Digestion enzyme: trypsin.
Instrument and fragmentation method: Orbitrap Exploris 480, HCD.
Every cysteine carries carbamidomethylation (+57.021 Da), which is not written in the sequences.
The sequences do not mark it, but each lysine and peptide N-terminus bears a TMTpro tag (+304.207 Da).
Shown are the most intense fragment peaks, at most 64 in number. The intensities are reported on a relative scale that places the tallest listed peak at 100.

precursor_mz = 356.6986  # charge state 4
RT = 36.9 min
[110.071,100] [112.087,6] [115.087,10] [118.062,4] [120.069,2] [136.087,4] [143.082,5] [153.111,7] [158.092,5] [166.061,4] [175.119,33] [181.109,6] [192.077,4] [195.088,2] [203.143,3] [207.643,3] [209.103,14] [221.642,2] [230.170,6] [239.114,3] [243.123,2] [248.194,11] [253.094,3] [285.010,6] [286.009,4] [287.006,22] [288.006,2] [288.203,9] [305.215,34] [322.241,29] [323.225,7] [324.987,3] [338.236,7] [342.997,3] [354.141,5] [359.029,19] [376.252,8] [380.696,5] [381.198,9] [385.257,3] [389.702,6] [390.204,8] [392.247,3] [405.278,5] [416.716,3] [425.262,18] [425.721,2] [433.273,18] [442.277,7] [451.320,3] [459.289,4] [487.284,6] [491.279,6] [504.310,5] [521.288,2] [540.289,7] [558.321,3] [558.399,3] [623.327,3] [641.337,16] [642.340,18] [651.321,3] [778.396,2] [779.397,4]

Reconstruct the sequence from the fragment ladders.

Precursor (4+) at m/z 356.6986: neutral mass 1422.765 Da.

y series | from C-terminus | start H2O + H+ (19.018):
y1 175.119: +156.101 = R
y2 288.203: +113.084 = L/I
y3 425.262: +137.059 = H
y4 540.289: +115.027 = D
y5 641.337: +101.048 = T
y6 778.396: +137.059 = H
Spacing between the final y ion and MH+: 645.38 = an unread stretch

b ladder (N-terminus first), start = proton (1.007):
b1 433.273: +432.266 = Q with the terminal +304.21
b2 504.310: +71.037 = A

b 504.310 plus y 778.396 differs from the neutral mass plus two protons by 142.07 = a mass that would fit A + A

The steps fix QA[142.07 Da]HTDHLR, where a mass stands for residues that they leave open. Any L could be I.

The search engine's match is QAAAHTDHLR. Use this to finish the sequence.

142.07: AA, 142.074 by calculation
Total: 1422.765 Da calculated, 1422.765 Da from the precursor.

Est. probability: 99%
Labelled peaks: Imm-H = 110.071 | whole tag = 305.215 | y1 = 175.119 | b1 = 433.273 | y3 = 425.262 | y5 = 641.337 | internal AH = 209.103 | internal AA-CO = 115.087 | y2 = 288.203 | y4 = 540.289 | Imm-R-NH3 = 112.087 | b2-NH3 = 487.284 | y6²⁺ = 389.702 | internal AH-CO = 181.109 | y6-H2O²⁺ = 380.696 | y1-NH3 = 158.092 | b2 = 504.310 | internal AA = 143.082 | a1 = 405.278 | internal HTD = 354.141 | internal HT = 239.114 | y5-H2O = 623.327 | internal DH = 253.094 | b3-NH3 = 558.321 | y6 = 778.396